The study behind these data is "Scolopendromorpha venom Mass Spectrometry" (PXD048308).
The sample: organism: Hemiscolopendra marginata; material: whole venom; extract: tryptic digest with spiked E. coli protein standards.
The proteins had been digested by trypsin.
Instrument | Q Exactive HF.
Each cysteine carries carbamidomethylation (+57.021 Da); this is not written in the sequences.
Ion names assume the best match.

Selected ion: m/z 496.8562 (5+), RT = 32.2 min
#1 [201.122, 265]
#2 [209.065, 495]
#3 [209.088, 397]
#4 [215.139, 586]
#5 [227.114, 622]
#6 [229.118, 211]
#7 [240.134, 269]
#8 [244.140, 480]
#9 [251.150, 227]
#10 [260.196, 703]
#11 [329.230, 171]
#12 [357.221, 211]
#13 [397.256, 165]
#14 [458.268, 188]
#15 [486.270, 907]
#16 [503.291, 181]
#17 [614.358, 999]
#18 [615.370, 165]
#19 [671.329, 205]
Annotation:
- 201.122: VE-CO internal
- 227.114: b2-NH3
- 229.118: VE internal
- 244.140: b2
- 251.150: HI internal
- 260.196: y2
- 329.230: a3
- 357.221: b3
- 397.256: y3
- 458.268: a4
- 486.270: b4
- 614.358: b5
- 671.329: y5
Top hit: SRIEKVEILRDFYCNCHIK (prob. 90%)
Precursor error: -0.7 ppm | Share of listed intensity explained: 72% | Bonds covered: 7 of 18 | Observed mass: 2479.245 Da